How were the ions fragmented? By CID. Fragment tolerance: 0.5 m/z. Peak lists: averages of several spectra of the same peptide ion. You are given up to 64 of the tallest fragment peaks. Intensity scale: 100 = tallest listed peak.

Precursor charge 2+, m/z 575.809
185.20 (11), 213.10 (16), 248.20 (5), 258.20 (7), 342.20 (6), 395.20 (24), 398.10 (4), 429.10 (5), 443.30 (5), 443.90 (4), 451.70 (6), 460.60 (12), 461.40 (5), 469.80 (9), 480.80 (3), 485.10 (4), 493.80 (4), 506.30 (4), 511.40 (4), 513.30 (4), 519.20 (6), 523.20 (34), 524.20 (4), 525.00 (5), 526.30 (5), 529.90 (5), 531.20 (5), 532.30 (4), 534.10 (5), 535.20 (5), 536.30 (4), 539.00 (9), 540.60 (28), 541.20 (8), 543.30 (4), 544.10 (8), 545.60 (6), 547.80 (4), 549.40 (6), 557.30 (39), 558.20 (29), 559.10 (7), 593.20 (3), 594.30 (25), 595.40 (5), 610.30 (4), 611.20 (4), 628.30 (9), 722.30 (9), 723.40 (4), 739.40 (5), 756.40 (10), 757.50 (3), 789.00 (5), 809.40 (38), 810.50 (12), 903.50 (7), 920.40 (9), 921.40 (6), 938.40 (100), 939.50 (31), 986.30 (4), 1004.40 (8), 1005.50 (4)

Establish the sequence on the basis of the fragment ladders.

Converting the precursor at m/z 575.809 (2+) to neutral mass gives 1149.603 Da.

Beginning at water plus a proton (19.018), read the y ions from the C-terminus:
y2 248.20: +229.18 = a gap that fits D + N, or K/Q + T (order open)
y3 395.20: +147.00 = F
y4 523.20: +128.00 = K/Q
y5 594.30: +71.10 = A
y6 722.30: +128.00 = K/Q
y7 809.40: +87.10 = S
y8 938.40: +129.00 = E
Interval from the last y ion to the full peptide (MH+): 212.21 = a gap that fits D + P, or L/I + V (order open)

The b ladder begins at 1.007 (a proton) and is read from the N-terminus:
b2 213.10: +212.09 = a gap that fits D + P, or L/I + V (order open)
b3 342.20: +129.10 = E
b5 557.30: +215.10 = a gap that fits K/Q + S, or N + T (order open)
b6 628.30: +71.00 = A
b7 756.40: +128.10 = K/Q
b8 903.50: +147.10 = F
b9 1004.40: +100.90 = T
End of the b ladder to MH+ - H2O: 128.20 = K/Q

What the steps support is <212.09>ES(K/Q)A(K/Q)FT(K/Q); they leave the rest open.

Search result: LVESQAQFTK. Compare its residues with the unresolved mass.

212.09: LV, 212.152 by calculation
The whole peptide comes to 1149.603 Da, against 1149.603 measured.

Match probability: 0.99
Annotated peaks: 248.20 y2, 395.20 y3, 523.20 y4, 594.30 y5, 722.30 y6, 809.40 y7, 938.40 y8, 469.80 y8^2+, 519.20 y9^2+, 213.10 b2, 342.20 b3, 557.30 b5, 628.30 b6, 756.40 b7, 903.50 b8, 1004.40 b9, 506.30 y4-NH3, 920.40 y8-H2O, 610.30 b6-H2O, 611.20 b6-NH3, 739.40 b7-NH3, 185.20 a2, 524.20 y4 iso1, 595.40 y5 iso1, 723.40 y6 iso1, 757.50 b7 iso1, 810.50 y7 iso1, 939.50 y8 iso1, 1005.50 b9 iso1